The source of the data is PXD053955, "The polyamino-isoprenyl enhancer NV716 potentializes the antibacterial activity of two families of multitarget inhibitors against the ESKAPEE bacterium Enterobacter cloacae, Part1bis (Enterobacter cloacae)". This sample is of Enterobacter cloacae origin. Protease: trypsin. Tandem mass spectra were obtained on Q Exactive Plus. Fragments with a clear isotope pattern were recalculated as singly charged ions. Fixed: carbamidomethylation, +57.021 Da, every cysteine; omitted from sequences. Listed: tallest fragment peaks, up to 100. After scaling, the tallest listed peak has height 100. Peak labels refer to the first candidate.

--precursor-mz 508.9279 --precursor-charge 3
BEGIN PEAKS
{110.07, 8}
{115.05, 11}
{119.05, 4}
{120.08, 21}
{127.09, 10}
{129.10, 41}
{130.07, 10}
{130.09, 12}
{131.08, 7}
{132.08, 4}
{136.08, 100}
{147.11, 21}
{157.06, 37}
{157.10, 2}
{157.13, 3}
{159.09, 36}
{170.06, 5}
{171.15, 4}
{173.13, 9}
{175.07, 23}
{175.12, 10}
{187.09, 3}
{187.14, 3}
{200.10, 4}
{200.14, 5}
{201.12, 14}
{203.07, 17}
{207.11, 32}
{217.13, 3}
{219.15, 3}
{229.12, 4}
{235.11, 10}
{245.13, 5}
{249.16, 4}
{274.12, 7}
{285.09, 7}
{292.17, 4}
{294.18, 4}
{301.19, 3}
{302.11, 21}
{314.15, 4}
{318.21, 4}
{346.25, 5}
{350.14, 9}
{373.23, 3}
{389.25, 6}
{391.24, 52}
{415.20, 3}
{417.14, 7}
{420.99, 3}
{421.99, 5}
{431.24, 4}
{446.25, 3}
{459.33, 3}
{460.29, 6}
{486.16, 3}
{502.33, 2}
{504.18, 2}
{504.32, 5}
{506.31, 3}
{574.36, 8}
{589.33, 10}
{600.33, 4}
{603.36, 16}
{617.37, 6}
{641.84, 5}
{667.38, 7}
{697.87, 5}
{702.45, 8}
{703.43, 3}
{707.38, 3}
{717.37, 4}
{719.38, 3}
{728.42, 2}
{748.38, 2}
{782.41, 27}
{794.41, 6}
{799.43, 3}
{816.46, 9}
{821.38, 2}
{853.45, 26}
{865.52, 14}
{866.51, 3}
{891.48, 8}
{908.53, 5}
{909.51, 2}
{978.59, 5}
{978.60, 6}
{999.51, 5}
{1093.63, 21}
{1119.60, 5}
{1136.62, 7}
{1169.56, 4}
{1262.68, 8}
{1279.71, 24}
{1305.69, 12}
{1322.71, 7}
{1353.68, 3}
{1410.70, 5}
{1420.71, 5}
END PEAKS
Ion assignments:
* 147.11 = y1 +K
* 318.21 = y2 +K(carb)
* 389.25 = y3 +A
* 502.33 = y4 +I
* 617.37 = y5 +D
* 373.23 = y6++ +K
* 908.53 = y7 +Y
* 1136.62 = y9 +DI
* 1322.71 = y10 +W
* 719.38 = y11++ +D
* 203.07 = b2 +SD
* 504.18 = b4 +WD
* 129.10 = y1-H2O
* 130.09 = y1-NH3
* 301.19 = y2-NH3
* 600.33 = y5-NH3
* 728.42 = y6-NH3
* 891.48 = y7-NH3
* 446.25 = y7-NH3++
* 1119.60 = y9-NH3
* 1305.69 = y10-NH3
* 1420.71 = y11-NH3
* 486.16 = b4-H2O
* 175.07 = a2
* 415.20 = internal WDI
* 417.14 = internal DWD
* 136.08 = Imm-Y
* 159.09 = Imm-W
First choice: SDWDIYKDIAK(carb)K - 85% / another sequence or form - 15%
Chemical formula: C69H105N17O22
Theoretical neutral mass: 1523.7620 Da
Mass error: -0.1 ppm
Cleavages seen: 11 of 11
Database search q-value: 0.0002
Stretches of unproven order: none